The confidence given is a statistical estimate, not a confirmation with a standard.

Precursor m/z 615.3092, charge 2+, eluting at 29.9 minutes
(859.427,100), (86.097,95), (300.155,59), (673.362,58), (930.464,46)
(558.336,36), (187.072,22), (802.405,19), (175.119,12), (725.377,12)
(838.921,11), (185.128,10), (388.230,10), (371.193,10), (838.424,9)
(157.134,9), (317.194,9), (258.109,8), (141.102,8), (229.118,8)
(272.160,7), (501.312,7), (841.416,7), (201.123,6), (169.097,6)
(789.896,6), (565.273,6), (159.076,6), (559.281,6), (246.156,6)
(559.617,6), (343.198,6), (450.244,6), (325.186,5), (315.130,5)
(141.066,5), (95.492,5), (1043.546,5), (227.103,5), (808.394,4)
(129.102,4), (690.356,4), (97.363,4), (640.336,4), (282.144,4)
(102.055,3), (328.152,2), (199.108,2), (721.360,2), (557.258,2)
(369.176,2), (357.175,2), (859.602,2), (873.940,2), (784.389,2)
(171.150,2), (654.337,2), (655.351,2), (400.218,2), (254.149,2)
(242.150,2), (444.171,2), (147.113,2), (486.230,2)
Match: EGLAVQDPASSR [90%]
Formula: C50H84N16O20; Monoisotopic mass: 1228.6048 Da; Mass error: -0.8 ppm; Matched intensity: 57%; Bond coverage: 4 of 11; Species: Paracoccus denitrificans; Observed mass: 1228.604 Da; Order not shown by the fragments: E1-G2, V5-S11
Matched peaks: 86.097 imm. L/I, 102.055 a1, 141.102 int(PA-CO), 157.134 int(LA-CO), 159.076 a2, 169.097 int(PA), 175.119 y1, 185.128 int(LA), 187.072 b2, 242.150 int(GLA), 272.160 a3, 282.144 b3-H2O, 300.155 b3, 343.198 a4, 371.193 b4, 841.416 y8-H2O, 859.427 y8, 930.464 y9, 1043.546 y10
Probably mixed in: ADLAGENGLAAAR, charge 2, m/z 614.82; its peaks: 246.156 y2, 317.194 y3, 388.230 y4, 501.312 y5, 557.258 b6, 558.336 y6

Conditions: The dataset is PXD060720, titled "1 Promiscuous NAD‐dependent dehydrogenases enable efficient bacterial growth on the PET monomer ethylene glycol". The biological material was derived from Paracoccus denitrificans SD1. Sample details: material: cells. Digestion of the proteins employed trypsin. Fragmentation was carried out by HCD, with Orbitrap Exploris 480 as the instrument.